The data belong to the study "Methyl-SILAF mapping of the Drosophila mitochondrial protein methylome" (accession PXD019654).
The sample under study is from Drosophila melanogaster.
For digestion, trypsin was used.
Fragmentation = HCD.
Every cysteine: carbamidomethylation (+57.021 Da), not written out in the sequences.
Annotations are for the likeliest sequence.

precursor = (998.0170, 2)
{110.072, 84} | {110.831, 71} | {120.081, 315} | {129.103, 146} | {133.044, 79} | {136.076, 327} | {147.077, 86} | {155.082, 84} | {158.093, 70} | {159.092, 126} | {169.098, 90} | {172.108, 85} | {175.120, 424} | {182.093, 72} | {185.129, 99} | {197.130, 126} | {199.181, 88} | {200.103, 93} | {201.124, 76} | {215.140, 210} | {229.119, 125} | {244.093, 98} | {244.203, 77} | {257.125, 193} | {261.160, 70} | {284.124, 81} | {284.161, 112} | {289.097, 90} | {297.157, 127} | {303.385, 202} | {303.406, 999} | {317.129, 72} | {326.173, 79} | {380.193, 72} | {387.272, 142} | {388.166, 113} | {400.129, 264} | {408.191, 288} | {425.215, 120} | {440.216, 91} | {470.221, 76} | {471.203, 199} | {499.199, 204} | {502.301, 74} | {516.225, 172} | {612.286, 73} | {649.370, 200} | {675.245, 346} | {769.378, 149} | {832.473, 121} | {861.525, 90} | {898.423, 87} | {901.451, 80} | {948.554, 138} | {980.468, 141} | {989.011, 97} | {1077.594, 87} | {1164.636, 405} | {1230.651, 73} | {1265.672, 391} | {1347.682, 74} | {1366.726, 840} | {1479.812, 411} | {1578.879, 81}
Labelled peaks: 1366.726 (y12), 175.120 (y1), 1479.812 (y13), 1164.636 (y10), 1265.672 (y11), 120.081 (imm(F)), 400.129 (b4-17), 215.140 (int(IT)), 499.199 (b5-17), 649.370 (y5), 257.125 (b3), 516.225 (b5), 387.272 (y3), 948.554 (y8), 197.130 (int(IT-18)), 229.119 (int(DL)), 388.166 (int(AGCV)), 989.011 (precursor-18^2), 200.103 (b2), 289.097 (int(AGC)), 861.525 (y7), 1077.594 (y9), 172.108 (a2), 1578.879 (y14), 133.044 (imm(C(cam))), 201.124 (int(DL-28)), 502.301 (y4), 612.286 (b6-17), 182.093 (b2-18), 317.129 (int(GCV)), 158.093 (y1-17), 261.160 (int(IF))
Interpretation: QAGCVITTSESVIFDLVR (prob. 99%)
Chemical formula: C86H143N23O29S | Theoretical neutral mass: 1994.0143 Da | Mass error: +2.6 ppm | Share of listed intensity explained: 55% | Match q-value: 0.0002 | Protein: Isochorismatase domain-containing protein 1 (Dmel\CG3663, Q9W127) | Species: Drosophila melanogaster | Precursor neutral mass: 1994.019 Da